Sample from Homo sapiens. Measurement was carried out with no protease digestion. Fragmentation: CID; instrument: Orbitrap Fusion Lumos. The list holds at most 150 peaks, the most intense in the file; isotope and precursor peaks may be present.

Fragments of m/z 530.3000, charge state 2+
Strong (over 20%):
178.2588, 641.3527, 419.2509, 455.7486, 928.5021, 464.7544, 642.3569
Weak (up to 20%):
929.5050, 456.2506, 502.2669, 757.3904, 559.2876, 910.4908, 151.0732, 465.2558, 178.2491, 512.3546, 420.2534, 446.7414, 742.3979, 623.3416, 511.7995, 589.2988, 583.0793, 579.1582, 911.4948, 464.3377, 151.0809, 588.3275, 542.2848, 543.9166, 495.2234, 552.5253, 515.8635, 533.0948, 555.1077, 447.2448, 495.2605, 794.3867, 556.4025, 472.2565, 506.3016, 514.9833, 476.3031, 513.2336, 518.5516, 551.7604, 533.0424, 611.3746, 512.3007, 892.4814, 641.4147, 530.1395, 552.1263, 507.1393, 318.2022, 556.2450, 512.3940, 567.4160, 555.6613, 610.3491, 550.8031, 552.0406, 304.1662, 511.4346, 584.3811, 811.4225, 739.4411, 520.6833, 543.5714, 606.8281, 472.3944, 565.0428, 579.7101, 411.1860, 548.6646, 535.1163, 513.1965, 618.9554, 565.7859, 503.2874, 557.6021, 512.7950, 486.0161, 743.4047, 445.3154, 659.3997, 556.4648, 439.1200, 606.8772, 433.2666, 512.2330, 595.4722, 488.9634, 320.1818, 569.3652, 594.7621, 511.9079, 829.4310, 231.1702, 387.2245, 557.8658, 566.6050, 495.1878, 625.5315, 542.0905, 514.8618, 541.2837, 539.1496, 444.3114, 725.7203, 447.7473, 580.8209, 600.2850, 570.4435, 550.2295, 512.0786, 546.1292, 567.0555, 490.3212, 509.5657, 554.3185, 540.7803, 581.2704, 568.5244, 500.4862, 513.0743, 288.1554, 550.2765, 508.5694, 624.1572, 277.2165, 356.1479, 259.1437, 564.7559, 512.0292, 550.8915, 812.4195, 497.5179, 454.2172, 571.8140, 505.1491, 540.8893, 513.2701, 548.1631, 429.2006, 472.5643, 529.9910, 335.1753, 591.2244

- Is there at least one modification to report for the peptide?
  No modification to report.

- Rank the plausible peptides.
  {"EIADLVTSVL": 0.99}

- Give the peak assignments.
  231.1702 (y2 +VL), 318.2022 (y3 +S), 419.2509 (y4 +T), 429.2006 (b4), 542.2848 (b5 +L), 641.3527 (b6 +V), 742.3979 (b7 +T), 829.4310 (b8 +S), 928.5021 (b9 +V), 411.1860 (b4-H2O), 623.3416 (b6-H2O), 811.4225 (b8-H2O), 910.4908 (b9-H2O), 288.1554 (internal VTS), 387.2245 (internal VTSV), 420.2534 (y4 13C), 642.3569 (b6 13C), 743.4047 (b7 13C), 812.4195 (b8-H2O 13C), 911.4948 (b9-H2O 13C), 929.5050 (b9 13C)
Likely also present: GVFPASPLSW (2+, m/z 530.78): 304.1662 (b3), 472.2565 (b5), 502.2669 (y4), 559.2876 (b6), 589.2988 (y5), 757.3904 (y7)